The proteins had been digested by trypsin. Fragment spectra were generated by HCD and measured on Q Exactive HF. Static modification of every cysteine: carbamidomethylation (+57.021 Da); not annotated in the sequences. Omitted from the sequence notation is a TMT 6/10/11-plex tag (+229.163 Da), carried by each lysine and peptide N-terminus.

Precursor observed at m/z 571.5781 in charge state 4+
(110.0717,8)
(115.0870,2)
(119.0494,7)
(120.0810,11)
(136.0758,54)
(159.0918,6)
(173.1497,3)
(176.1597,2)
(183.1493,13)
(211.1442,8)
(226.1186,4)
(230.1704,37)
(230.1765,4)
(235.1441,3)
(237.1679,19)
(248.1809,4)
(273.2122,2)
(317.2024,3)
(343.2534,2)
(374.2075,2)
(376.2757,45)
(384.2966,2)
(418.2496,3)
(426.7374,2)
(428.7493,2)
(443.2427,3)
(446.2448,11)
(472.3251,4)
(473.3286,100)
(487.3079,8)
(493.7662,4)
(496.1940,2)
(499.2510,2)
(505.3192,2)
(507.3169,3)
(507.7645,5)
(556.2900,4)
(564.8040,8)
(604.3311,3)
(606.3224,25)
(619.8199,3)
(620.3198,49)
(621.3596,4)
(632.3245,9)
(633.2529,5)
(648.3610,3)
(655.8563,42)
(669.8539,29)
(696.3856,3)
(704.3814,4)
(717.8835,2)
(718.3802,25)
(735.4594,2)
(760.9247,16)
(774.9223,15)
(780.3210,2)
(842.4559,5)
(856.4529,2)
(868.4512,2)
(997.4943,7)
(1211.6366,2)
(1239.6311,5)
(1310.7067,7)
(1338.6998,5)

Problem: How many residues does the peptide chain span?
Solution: Peptide length = 15 residues.

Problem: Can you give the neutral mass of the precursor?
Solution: From (m/z − 1.00728) × 4 we get 2282.283 Da.

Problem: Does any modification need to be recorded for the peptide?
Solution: Modifications to report: none.

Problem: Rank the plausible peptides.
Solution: SEWPREPQVPLYVPK
Estimated probability: 99%

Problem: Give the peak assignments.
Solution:
mz,ion
136.0758,Y immonium
159.0918,W immonium
183.1493,PL-CO internal
211.1442,PL internal
226.1186,PQ internal
230.1704,intact tag
237.1679,y(2)²⁺
317.2024,b(1)
374.2075,PLY internal
376.2757,y(1)
418.2496,a(2)
443.2427,b(5)²⁺
446.2448,b(2)
473.3286,y(2)
499.2510,b(6)-NH3²⁺
507.7645,b(6)²⁺
556.2900,b(7)²⁺
604.3311,a(3)
620.3198,b(8)²⁺
632.3245,b(3)
669.8539,b(9)²⁺
718.3802,b(10)²⁺
735.4594,y(4)
774.9223,b(11)²⁺
856.4529,b(12)²⁺
868.4512,b(5)-NH3
997.4943,b(6)-NH3
1211.6366,a(8)
1239.6311,b(8)
1310.7067,a(9)
1338.6998,b(9)